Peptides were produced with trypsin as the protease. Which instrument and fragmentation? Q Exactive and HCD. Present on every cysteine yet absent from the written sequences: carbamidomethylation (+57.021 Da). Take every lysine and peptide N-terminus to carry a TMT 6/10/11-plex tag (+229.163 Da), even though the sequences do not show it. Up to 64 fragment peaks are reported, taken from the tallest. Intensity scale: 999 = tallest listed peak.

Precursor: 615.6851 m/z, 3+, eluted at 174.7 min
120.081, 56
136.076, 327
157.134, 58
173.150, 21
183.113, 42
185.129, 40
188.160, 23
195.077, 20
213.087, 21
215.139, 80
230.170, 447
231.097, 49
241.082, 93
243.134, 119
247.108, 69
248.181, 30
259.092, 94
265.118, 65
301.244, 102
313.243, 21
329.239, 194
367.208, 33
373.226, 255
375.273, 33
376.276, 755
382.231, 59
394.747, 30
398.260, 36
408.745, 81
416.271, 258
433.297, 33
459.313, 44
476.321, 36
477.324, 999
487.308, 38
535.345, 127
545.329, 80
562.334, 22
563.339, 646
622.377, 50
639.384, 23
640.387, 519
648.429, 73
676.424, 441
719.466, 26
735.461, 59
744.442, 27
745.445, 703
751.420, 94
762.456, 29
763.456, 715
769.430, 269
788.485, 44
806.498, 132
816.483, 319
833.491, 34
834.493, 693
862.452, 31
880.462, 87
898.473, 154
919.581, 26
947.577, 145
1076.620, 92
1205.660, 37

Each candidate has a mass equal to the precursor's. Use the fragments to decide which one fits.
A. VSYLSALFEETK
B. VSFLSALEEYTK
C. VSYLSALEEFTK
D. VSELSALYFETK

B. The counts of b and y ions that match are 4 for A, 14 for B, 4 for C and 5 for D.

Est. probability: 0.99
Explained peaks:
376.276: y1
477.324: y2
640.387: y3
769.430: y4
898.473: y5
329.239: b1
416.271: b2
563.339: b3
676.424: b4
763.456: b5
834.493: b6
947.577: b7
1076.620: b8
1205.660: b9
459.313: y2-H2O
622.377: y3-H2O
751.420: y4-H2O
880.462: y5-H2O
398.260: b2-H2O
545.329: b3-H2O
745.445: b5-H2O
816.483: b6-H2O
301.244: a1
535.345: a3
648.429: a4
735.461: a5
806.498: a6
919.581: a7
157.134: internal-AL-CO
185.129: internal-AL
215.139: internal-LE-CO
231.097: internal-EE-CO
241.082: internal-EE-H2O
243.134: internal-LE
247.108: internal-YT-H2O
259.092: internal-EE
265.118: internal-YT
120.081: immonium F
136.076: immonium Y
230.170: intact tag